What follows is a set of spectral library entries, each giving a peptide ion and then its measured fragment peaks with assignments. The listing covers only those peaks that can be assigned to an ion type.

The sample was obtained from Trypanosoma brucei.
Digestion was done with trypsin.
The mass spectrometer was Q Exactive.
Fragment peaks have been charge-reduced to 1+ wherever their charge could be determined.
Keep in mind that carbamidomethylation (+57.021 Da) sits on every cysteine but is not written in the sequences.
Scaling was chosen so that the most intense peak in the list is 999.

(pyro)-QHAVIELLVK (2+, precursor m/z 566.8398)
101.071, 115 [Imm-Q];
102.056, 174 [Imm-E];
110.072, 127 [Imm-H];
129.102, 413 [y1-H2O];
130.086, 314 [y1-NH3];
147.113, 580 [y1];
221.103, 511 [a2];
246.181, 195 [y2];
249.098, 999 [b2];
320.136, 851 [b3];
356.219, 214 [IEL internal];
359.265, 102 [y3];
391.210, 335 [a4];
413.239, 53 [AVIE internal];
419.204, 518 [b4];
455.287, 115 [VIEL internal];
469.304, 67 [IELL internal];
532.286, 135 [b5];
601.388, 124 [y5];
661.332, 471 [b6];
714.476, 414 [y6];
774.416, 280 [b7];
813.544, 219 [y7];
884.581, 316 [y8]
Confidence in the match: 99%

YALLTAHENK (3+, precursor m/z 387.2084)
102.055, 84 [Imm-E];
110.072, 190 [Imm-H];
129.102, 312 [y1-H2O];
130.087, 127 [y1-NH3];
136.076, 999 [Imm-Y];
147.113, 217 [y1];
207.112, 191 [a2];
235.108, 103 [b2];
406.717, 62 [y7^2+];
527.258, 67 [y4];
598.293, 28 [y5];
699.343, 170 [y6];
812.422, 102 [y7]
Confidence in the match: 99%

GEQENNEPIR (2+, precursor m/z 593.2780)
101.072, 511 [Imm-Q];
102.056, 414 [Imm-E];
112.087, 45 [Imm-R-NH3];
158.092, 45 [y1-NH3];
159.077, 385 [a2];
169.060, 27 [b2-H2O];
175.119, 648 [y1];
187.072, 442 [b2];
315.130, 118 [b3];
368.229, 43 [y3-NH3];
385.256, 999 [y3];
491.244, 357 [y8-H2O^2+];
514.299, 306 [y4];
628.340, 281 [y5];
742.384, 729 [y6];
871.426, 567 [y7];
999.483, 362 [y8]
Confidence in the match: 99%

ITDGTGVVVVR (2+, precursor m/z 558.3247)
112.088, 19 [Imm-R-NH3];
131.082, 14 [GT-CO internal];
141.066, 19 [GT-H2O internal];
158.093, 55 [y1-NH3];
159.077, 36 [GT internal];
175.119, 271 [y1];
187.144, 392 [a2];
189.087, 20 [TD-CO internal];
197.129, 105 [b2-H2O];
199.144, 15 [VV internal];
215.139, 225 [b2];
217.082, 75 [TD internal];
274.103, 22 [TDG internal];
274.187, 28 [y2];
312.155, 19 [b3-H2O];
355.233, 29 [GVVV internal];
373.257, 88 [y3];
472.326, 186 [y4];
571.392, 61 [y5];
628.414, 369 [y6];
729.464, 128 [y7];
768.476, 26 [y8-H2O];
786.484, 511 [y8];
842.469, 20 [b9];
883.494, 35 [y9-H2O];
884.491, 47 [y9-NH3];
901.511, 999 [y9];
985.541, 39 [y10-NH3];
1002.559, 506 [y10]
Confidence in the match: 99%